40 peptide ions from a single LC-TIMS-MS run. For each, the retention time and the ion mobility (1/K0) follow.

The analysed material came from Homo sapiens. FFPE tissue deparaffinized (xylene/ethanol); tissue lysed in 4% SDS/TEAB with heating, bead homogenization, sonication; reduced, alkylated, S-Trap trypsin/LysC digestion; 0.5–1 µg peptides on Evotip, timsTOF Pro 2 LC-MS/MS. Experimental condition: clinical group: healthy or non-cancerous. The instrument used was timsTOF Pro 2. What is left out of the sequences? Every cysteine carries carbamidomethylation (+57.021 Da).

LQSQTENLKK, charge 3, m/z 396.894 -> 1/K0 0.682, RT 5.6 min
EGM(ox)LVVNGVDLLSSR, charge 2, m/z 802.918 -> 1/K0 1.030, RT 31.2 min
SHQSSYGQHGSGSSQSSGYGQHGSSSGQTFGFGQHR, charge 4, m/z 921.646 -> 1/K0 1.043, RT 10.7 min
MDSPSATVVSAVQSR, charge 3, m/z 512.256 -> 1/K0 0.824, RT 22.0 min
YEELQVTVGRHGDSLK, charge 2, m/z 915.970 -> 1/K0 1.122, RT 16.7 min
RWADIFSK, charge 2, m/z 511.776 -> 1/K0 0.823, RT 25.3 min
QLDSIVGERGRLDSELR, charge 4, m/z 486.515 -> 1/K0 0.780, RT 22.1 min
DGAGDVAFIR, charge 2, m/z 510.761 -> 1/K0 0.811, RT 21.1 min
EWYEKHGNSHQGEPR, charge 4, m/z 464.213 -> 1/K0 0.768, RT 7.0 min
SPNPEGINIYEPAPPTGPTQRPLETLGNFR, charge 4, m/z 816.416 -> 1/K0 1.020, RT 31.5 min
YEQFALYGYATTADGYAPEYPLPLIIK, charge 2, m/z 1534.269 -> 1/K0 1.413, RT 41.3 min
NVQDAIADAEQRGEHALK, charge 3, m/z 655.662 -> 1/K0 0.891, RT 27.0 min
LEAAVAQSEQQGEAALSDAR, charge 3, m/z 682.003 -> 1/K0 0.928, RT 23.3 min
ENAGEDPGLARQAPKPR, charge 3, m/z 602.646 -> 1/K0 0.873, RT 8.5 min
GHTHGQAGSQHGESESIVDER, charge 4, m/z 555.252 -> 1/K0 0.855, RT 6.7 min
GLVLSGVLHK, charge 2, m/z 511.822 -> 1/K0 0.872, RT 22.5 min
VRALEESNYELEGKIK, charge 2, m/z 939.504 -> 1/K0 1.111, RT 17.5 min
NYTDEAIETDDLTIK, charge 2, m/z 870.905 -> 1/K0 1.054, RT 25.5 min
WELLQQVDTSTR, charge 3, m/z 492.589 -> 1/K0 0.778, RT 24.8 min
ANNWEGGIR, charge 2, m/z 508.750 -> 1/K0 0.790, RT 14.5 min
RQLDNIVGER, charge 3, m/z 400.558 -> 1/K0 0.707, RT 12.9 min
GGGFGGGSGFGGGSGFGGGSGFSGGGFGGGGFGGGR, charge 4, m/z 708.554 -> 1/K0 0.983, RT 32.4 min
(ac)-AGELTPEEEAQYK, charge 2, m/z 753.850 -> 1/K0 0.974, RT 20.4 min
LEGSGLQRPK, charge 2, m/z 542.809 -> 1/K0 0.855, RT 7.4 min
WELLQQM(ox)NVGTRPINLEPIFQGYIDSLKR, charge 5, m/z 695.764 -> 1/K0 0.899, RT 40.5 min
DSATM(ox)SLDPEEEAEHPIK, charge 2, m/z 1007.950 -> 1/K0 1.128, RT 18.0 min
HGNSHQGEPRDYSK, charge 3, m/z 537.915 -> 1/K0 0.743, RT 3.7 min
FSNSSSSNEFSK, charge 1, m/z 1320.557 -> 1/K0 1.539, RT 9.6 min
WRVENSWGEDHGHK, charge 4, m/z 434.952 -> 1/K0 0.691, RT 13.1 min
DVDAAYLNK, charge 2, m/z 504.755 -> 1/K0 0.796, RT 14.0 min
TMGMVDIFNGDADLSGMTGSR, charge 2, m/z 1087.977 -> 1/K0 1.175, RT 35.8 min
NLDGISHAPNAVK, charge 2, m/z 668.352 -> 1/K0 0.953, RT 12.4 min
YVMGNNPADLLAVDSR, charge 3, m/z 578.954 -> 1/K0 0.833, RT 30.8 min
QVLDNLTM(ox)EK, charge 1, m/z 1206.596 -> 1/K0 1.491, RT 17.2 min
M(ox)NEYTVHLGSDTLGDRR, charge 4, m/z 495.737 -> 1/K0 0.788, RT 17.3 min
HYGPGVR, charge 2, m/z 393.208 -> 1/K0 0.732, RT 5.9 min
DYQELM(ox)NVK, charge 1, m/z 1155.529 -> 1/K0 1.447, RT 14.4 min
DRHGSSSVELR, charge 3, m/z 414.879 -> 1/K0 0.717, RT 6.0 min
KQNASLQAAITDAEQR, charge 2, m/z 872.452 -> 1/K0 1.047, RT 21.0 min
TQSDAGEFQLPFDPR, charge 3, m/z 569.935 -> 1/K0 0.756, RT 31.8 min